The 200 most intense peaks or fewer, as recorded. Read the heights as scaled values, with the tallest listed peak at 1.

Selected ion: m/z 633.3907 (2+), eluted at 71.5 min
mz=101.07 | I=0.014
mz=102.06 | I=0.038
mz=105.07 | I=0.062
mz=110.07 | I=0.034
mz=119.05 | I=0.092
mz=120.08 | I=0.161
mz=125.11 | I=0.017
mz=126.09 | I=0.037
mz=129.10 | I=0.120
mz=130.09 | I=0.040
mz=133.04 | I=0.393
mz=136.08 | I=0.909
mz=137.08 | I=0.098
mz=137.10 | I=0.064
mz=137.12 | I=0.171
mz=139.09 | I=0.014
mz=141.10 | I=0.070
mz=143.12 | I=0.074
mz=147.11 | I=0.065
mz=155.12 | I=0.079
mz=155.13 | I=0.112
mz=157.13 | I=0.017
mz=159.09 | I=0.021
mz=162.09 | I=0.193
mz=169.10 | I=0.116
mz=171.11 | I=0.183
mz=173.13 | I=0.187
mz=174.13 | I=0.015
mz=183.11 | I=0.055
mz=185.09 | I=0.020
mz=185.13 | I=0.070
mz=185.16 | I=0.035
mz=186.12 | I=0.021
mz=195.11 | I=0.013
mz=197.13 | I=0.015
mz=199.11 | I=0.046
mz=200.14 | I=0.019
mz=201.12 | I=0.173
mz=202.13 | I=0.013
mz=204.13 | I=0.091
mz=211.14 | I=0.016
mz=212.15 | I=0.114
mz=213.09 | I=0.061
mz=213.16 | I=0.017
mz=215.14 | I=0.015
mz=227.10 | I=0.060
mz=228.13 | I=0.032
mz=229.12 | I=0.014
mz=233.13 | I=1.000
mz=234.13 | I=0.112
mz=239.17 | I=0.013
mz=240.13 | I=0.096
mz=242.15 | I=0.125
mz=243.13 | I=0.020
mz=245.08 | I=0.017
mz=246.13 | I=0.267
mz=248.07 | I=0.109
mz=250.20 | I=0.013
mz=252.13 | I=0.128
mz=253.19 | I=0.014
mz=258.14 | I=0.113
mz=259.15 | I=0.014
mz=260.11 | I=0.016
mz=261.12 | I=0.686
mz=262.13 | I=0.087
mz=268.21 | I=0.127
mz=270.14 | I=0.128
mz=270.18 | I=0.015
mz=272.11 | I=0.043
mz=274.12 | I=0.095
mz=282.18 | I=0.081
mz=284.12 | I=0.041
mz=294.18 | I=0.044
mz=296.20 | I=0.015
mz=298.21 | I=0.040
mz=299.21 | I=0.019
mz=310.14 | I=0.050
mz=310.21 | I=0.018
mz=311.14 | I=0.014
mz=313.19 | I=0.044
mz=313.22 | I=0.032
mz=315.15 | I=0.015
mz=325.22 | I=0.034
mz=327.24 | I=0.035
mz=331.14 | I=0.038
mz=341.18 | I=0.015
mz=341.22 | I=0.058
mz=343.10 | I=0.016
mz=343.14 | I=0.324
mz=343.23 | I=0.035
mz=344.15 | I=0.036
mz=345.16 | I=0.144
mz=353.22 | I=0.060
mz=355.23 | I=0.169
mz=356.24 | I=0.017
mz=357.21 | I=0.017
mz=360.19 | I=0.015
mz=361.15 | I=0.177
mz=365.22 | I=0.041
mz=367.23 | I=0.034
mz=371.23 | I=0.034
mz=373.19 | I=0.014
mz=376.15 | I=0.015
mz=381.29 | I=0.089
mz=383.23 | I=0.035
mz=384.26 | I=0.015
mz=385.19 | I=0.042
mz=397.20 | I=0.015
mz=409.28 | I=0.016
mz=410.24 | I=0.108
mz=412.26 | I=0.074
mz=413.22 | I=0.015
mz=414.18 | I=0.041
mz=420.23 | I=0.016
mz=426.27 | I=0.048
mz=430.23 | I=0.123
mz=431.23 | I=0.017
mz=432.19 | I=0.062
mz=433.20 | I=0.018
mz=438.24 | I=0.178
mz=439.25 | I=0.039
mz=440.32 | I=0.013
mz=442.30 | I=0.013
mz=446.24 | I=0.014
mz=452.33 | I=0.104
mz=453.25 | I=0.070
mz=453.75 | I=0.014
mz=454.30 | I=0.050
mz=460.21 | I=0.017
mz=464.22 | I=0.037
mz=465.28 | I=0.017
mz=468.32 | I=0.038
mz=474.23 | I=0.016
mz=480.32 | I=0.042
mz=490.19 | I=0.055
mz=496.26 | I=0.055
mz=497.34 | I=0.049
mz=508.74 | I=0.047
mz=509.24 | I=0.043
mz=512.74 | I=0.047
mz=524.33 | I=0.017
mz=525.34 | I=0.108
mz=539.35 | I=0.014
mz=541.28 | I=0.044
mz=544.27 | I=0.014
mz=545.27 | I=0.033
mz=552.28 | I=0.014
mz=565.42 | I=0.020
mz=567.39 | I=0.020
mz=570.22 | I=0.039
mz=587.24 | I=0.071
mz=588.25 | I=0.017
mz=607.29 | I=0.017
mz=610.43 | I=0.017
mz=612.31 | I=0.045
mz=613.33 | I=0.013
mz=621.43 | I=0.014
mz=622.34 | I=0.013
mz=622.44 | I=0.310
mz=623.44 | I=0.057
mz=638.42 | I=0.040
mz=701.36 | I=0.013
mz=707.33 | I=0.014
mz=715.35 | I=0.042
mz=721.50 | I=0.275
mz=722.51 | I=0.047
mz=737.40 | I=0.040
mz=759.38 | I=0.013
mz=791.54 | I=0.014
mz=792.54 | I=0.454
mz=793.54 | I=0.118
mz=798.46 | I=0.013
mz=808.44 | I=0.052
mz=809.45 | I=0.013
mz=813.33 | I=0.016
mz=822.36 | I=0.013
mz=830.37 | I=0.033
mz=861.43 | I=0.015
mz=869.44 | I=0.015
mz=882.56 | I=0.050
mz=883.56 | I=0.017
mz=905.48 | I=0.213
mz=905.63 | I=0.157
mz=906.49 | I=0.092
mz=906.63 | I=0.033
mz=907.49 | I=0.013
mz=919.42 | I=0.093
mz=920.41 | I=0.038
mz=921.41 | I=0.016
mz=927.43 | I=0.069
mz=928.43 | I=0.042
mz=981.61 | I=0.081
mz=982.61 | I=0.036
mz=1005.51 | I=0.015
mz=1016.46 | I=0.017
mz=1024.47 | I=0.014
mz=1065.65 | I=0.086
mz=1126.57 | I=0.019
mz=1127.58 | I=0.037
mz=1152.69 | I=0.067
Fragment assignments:
* 155.13 = y1
* 268.21 = y2
* 381.29 = y3
* 452.33 = y4
* 565.42 = y5
* 622.44 = y6
* 721.50 = y7
* 792.54 = y8
* 905.63 = y9
* 1065.65 = y10
* 1152.69 = y11
* 201.12 = b2
* 361.15 = b3
* 545.27 = b5
* 701.36 = b7
* 137.12 = y1-H2O
* 250.20 = y2-H2O
* 183.11 = b2-H2O
* 343.14 = b3-H2O
* 173.13 = a2
* 228.13 = internal AVG
* 242.15 = internal GLA
* 298.21 = internal LAL
* 341.22 = internal LAVG
* 345.16 = internal C(+57.02)LA
* 355.23 = internal GLAL
* 432.19 = internal SC(+57.02)LA
* 133.04 = immonium C(cam)
* 174.13 = a2 M+1
* 202.13 = b2 M+1
* 344.15 = b3-H2O M+1
* 356.24 = internal GLAL M+1
* 433.20 = internal SC(+57.02)LA M+1
* 623.44 = y6 M+1
* 722.51 = y7 M+1
* 793.54 = y8 M+1
* 906.63 = y9 M+1
Leading candidate: LSC(+57.02)LAVGLALLK(+8.01) (99%)
Elemental formula: C51[13C]6H104N12[15N]2O15S
Mass error: +0.0 ppm
Bond coverage: 11 of 11
Protein match: Nucleolar protein 14 (NOP14, P78316)
Protein's organism: Homo sapiens

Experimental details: Sampled organism(s): Homo sapiens. Sample conditions: strain: HEK293T; material: nuclear extract pull-down; extract: mononucleosome pull-down, in-gel digest; bait: H2AK119ub1 mononucleosome and unmodified H2A mononucleosome mixed. Proteins were digested with trypsin. Tandem mass spectra were obtained on Q Exactive by means of HCD fragmentation.